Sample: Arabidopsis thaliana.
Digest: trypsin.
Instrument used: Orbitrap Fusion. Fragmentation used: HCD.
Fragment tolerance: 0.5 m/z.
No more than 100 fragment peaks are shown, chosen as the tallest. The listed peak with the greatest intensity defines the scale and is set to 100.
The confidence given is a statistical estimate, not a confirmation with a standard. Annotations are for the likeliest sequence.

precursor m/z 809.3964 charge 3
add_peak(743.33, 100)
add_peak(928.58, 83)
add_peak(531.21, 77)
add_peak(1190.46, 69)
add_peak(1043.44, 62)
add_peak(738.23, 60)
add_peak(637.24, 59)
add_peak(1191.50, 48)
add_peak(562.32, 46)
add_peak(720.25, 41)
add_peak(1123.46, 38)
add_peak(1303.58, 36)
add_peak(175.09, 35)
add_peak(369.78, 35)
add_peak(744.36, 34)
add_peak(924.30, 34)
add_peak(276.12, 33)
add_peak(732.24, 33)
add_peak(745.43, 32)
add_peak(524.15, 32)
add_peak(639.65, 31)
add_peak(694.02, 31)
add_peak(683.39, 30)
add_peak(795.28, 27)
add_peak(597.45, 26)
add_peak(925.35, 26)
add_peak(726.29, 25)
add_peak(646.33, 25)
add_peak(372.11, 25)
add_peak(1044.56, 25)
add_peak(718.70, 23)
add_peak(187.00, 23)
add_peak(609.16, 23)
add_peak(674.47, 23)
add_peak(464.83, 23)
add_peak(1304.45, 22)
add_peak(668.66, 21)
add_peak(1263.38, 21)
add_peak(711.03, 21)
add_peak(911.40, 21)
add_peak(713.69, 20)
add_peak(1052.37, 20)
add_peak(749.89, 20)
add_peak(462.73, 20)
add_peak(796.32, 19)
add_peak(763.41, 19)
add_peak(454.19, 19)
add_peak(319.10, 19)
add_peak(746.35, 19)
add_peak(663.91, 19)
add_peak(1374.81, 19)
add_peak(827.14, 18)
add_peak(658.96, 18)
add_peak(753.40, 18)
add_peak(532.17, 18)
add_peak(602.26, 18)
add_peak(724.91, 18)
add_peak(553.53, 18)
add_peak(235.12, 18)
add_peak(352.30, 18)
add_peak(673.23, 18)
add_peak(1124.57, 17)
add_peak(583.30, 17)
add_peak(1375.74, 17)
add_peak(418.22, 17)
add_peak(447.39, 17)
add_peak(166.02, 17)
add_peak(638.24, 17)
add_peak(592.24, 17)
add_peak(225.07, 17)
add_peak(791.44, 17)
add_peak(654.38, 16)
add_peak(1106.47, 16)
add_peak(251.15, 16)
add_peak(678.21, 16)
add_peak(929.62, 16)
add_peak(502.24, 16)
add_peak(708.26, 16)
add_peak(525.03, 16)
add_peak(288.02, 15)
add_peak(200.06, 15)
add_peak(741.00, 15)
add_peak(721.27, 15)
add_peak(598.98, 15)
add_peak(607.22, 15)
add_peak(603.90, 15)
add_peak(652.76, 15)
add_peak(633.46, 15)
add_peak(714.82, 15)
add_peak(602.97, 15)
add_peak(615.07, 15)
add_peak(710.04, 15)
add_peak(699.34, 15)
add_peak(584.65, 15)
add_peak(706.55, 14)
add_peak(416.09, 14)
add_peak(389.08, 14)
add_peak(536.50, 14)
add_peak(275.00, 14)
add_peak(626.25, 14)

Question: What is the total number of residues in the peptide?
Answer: Its length is 22 residues.

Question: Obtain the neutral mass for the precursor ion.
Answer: From (m/z − 1.00728) × 3 we get 2425.167 Da.

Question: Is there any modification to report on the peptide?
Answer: None.

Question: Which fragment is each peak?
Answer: y1 175.09, y3 418.22, y4 531.21, y5 646.33, y6 743.33, y6 2+ 372.11, y8 928.58, y8 2+ 464.83, y9 1043.44, y10 1190.46, y11 1303.58, y11 2+ 652.76, b2 225.07, b5 524.15, b6 637.24, b6 2+ 319.10, b7 738.23, b7 2+ 369.78, b8 795.28, b9 924.30, b9 2+ 462.73, b10 1052.37, b11 1123.46, b11 2+ 562.32, b14 2+ 749.89, y6-NH3 726.29, y8-NH3 911.40, b7-H2O 720.25, b13-H2O 2+ 683.39, y4 isotope 532.17, b6 isotope 638.24, y6 isotope 744.36, y8 isotope 929.62, b11 isotope 1124.57, y10 isotope 1191.50, y11 isotope 1304.45

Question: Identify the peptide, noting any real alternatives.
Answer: {"HSNANITGEQALFDGQPDLKDR": "confident"}